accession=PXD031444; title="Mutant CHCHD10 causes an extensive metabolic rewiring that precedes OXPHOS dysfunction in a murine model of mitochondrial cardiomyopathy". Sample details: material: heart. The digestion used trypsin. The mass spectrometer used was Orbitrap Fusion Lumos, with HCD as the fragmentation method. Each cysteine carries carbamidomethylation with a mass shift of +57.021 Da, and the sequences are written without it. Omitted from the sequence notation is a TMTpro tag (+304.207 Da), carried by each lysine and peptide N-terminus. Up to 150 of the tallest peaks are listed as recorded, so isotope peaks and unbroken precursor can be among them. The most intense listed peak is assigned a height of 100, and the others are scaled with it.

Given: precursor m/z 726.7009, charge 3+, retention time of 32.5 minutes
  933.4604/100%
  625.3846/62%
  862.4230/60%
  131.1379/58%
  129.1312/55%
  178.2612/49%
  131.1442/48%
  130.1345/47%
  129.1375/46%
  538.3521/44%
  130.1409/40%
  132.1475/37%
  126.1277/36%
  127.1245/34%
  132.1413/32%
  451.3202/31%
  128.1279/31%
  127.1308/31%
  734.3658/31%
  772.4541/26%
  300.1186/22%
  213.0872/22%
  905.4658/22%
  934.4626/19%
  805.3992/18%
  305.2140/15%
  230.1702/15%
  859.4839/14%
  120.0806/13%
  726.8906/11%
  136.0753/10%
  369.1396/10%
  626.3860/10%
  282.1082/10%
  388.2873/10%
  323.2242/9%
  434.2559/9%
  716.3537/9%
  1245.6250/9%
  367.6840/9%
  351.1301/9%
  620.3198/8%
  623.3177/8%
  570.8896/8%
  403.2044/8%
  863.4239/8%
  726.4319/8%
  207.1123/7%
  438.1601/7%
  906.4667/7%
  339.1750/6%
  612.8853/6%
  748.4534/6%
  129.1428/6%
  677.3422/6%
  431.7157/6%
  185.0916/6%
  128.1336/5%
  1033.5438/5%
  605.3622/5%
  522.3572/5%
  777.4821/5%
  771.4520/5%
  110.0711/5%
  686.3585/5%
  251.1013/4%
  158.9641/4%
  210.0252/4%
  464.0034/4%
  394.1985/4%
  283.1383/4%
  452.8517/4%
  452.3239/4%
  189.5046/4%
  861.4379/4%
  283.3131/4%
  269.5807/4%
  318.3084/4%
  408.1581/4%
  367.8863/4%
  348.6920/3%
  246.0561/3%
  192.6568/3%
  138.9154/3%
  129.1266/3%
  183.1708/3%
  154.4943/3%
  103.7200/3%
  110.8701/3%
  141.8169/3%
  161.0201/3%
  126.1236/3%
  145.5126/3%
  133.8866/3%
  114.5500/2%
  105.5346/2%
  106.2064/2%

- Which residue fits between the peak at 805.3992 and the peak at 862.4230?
  Taking the difference yields 57.0238, in agreement with glycine (G), residue mass 57.0215.

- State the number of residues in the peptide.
  Length: 17 residues.

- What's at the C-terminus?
  Lysine [K].

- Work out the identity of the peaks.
  451.32  y1
538.35  y2
625.38  y3
772.45  y4
859.48  y5
1033.54  y7
1245.63  y9
623.32  y9^2
434.26  b1
620.32  b3
677.34  b4
734.37  b5
805.40  b6
862.42  b7
933.46  b8
716.35  b5-H2O
905.47  a8
185.09  internal-PD-CO
213.09  internal-PD
282.11  internal-PDS-H2O
300.12  internal-PDS
120.08  imm. F
305.21  whole tag
126.12  reporter ion
126.13  reporter ion
127.12  reporter ion
127.13  reporter ion
128.13  reporter ion
128.13  reporter ion
129.13  reporter ion
129.13  reporter ion
129.14  reporter ion
129.14  reporter ion
130.13  reporter ion
130.14  reporter ion
131.14  reporter ion
131.14  reporter ion
132.14  reporter ion
132.15  reporter ion
452.32  y1 13C
626.39  y3 13C
863.42  b7 13C
906.47  a8 13C
934.46  b8 13C

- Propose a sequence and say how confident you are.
  1. EGEGGAGAPDSSSFSSK [0.99]

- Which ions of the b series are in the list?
  b1, b3, b4, b5, b6, b7 and b8.